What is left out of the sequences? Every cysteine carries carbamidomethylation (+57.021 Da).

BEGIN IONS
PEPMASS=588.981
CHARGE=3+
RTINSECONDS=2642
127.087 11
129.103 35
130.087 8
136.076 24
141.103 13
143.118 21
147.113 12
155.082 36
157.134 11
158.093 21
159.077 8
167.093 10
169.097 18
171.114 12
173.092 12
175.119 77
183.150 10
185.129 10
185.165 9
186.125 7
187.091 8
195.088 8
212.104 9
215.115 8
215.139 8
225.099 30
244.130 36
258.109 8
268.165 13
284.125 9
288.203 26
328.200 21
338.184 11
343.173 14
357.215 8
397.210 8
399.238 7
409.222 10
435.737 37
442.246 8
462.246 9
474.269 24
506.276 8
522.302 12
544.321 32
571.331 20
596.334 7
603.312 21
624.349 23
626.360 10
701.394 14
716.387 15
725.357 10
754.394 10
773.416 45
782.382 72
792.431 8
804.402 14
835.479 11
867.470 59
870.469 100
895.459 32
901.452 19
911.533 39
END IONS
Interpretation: ADRVPGEGIPGLEGEIR (near certain)
Calculated mass: 1763.9166 Da
Intensity explained: 54%
Bonds covered: 11 of 16
Neutral mass: 1763.921 Da
Stretches of unproven order: A1-R3, P5-E7, G14-E15
Peak identities:
127.09  internal-PG-CO
143.12  internal-GI-CO
155.08  internal-PG
158.09  y1-NH3
159.08  a2
171.11  internal-GI
175.12  y1
268.17  internal-GIP
284.13  internal-PGE
288.20  y2
343.17  b3
397.21  internal-EGIP
399.24  y3-H2O
435.74  y8(2+)
442.25  b4
474.27  y4
603.31  y5
716.39  y6
725.36  b7
773.42  y7
782.38  b8
867.47  a9
870.47  y8
895.46  b9
Probable second peptide in the scan: SHLALPVHPLTAGPSLR, charge 3, m/z 589.34; its peaks: b2 225.10, b3 338.18, b4 409.22, b5 522.30, y7 701.39, y9 911.53

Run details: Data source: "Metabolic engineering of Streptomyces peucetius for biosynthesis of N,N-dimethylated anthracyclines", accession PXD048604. The sample analysed here came from Streptomyces peucetius subsp. caesius. The industrial Streptomyces peucetius strain G001 was engineered with aclarubicin and rhodomycin pathway genes and a dnrS deletion to produce N,N-dimethylated anthracyclines. Label-free quantitative proteomics of the engineered strain MAG304, grown in E1 medium and harvested after 2, 3 or 4 days, was used to check whether the P450 DoxA is abundant enough. The proteins were cleaved with trypsin. Mass spectrometer Q Exactive HF, fragmentation HCD.